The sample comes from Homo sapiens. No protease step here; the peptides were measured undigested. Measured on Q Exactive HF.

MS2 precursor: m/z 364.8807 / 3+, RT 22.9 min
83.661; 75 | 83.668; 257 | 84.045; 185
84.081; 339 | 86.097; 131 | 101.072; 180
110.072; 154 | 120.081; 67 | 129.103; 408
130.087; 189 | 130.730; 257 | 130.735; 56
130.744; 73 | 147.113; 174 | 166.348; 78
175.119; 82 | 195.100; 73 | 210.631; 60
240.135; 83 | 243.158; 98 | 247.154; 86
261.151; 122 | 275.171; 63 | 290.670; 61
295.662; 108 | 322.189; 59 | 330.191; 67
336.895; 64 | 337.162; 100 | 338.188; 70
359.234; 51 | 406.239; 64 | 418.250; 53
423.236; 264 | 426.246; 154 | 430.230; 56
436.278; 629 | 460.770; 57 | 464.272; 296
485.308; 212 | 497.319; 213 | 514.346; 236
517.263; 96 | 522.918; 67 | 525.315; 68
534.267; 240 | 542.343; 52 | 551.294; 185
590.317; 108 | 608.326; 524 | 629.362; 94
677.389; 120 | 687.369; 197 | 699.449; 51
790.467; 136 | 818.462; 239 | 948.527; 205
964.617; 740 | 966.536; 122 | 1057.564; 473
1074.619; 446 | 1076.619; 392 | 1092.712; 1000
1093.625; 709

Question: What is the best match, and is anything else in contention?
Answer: GRIHGSPLQK
Assignment confidence: 0.99

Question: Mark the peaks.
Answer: 84.05: Imm-Q-NH3, 84.08: Imm-K-NH3, 86.10: Imm-L/I, 101.07: Imm-Q, 110.07: Imm-H, 129.10: y1-H2O, 130.09: y1-NH3, 147.11: y1, 243.16: y4(2+), 261.15: b5(2+), 275.17: y2, 295.66: b6-H2O(2+), 436.28: a4, 464.27: b4, 485.31: y4, 590.32: b6-H2O, 608.33: b6, 629.36: y6, 687.37: b7-H2O, 790.47: a8, 818.46: b8

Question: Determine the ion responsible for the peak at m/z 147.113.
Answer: The peak at m/z 147.113 belongs to y1, i.e. the last residue (K), charge 1+.

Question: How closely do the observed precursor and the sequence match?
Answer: m/z calculated: 364.8806. Resulting error: +0.3 ppm.

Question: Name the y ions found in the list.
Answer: y1, y2, y4 and y6.

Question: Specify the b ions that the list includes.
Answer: b4, b5, b6 and b8.